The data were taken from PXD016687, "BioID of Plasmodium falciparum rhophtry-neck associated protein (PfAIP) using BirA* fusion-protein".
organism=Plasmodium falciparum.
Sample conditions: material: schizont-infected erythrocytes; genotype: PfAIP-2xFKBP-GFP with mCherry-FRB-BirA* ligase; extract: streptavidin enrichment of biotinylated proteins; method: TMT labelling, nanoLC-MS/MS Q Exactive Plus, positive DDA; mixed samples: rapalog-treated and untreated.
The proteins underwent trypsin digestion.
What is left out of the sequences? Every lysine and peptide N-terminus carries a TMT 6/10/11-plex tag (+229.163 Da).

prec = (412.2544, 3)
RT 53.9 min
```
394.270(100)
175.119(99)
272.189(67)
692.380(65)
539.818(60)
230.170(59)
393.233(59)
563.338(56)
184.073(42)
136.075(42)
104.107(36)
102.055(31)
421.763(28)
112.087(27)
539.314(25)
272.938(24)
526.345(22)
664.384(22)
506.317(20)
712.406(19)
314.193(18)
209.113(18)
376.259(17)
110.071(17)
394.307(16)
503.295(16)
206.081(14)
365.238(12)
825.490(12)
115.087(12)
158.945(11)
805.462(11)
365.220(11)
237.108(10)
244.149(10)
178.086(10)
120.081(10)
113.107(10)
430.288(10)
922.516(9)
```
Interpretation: YLGEIVRR
Estimated confidence: 99%
Mods: only the fixed ones; Calculated mass: 1233.7396 Da; Precursor error: +1.4 ppm; Matched intensity: 60%; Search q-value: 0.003; From protein: Hexokinase (HK, Q02155); Cleavage: one end was not made by the enzyme; Order not fixed by the main ion series: V6-R7
Fragment annotation: y1 at 175.119, y4^2 at 272.189, b4 at 692.380, cleaved tag at 230.170, b1 at 393.233, b3 at 563.338, imm Y at 136.075, imm E at 102.055, y7^2 at 421.763, imm R-NH3 at 112.087, y4-NH3 at 526.345, a4 at 664.384, b2 at 506.317, y6-NH3 at 712.406, y2-NH3 at 314.193, a1 at 365.238, y7-NH3 at 825.490, b5 at 805.462, y6^2 at 365.220, y3 at 430.288